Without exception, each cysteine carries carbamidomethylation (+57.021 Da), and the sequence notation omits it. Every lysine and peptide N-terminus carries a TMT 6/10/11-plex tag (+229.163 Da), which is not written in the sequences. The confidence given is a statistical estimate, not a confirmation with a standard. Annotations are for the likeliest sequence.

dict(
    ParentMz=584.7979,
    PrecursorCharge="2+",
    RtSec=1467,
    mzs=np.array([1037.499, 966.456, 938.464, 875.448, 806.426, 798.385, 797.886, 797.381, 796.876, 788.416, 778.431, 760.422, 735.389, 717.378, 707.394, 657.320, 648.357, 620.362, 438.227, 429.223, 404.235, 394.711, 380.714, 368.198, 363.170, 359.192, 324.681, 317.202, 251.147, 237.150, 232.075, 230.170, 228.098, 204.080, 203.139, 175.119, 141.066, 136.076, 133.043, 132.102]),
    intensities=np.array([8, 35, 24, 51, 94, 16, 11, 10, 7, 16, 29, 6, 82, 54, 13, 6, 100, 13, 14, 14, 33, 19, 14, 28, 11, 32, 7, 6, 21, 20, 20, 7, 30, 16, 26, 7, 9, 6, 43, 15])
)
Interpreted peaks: 132.102 (y1), 203.139 (y2), 363.170 (y3), 317.202 (b1), 404.235 (b2), 648.357 (b4), 735.389 (b5), 806.426 (b6), 966.456 (b7), 1037.499 (b8), 717.378 (b5-H2O), 788.416 (b6-H2O), 620.362 (a4), 707.394 (a5), 778.431 (a6), 938.464 (a7), 204.080 (internal AC-CO), 232.075 (internal AC), 133.043 (imm. C(cam)), 230.170 (whole tag)
Matches:
- SSPFSACAL (0.99)
Mods: only the fixed ones | Formula: C48[13C]4H82N11[15N]O16S | Cleavages seen: 7 of 8 | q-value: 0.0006 | Precursor neutral mass: 1167.581 Da | Residues whose order the peaks leave open: P3-F4

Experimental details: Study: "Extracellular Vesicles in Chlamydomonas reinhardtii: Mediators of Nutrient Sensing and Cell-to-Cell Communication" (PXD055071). Biological source: Chlamydomonas reinhardtii. Sample details: material: extracellular vesicles from culture medium. Digest: trypsin. The measurements used Orbitrap Fusion as the mass spectrometer and HCD for fragmentation.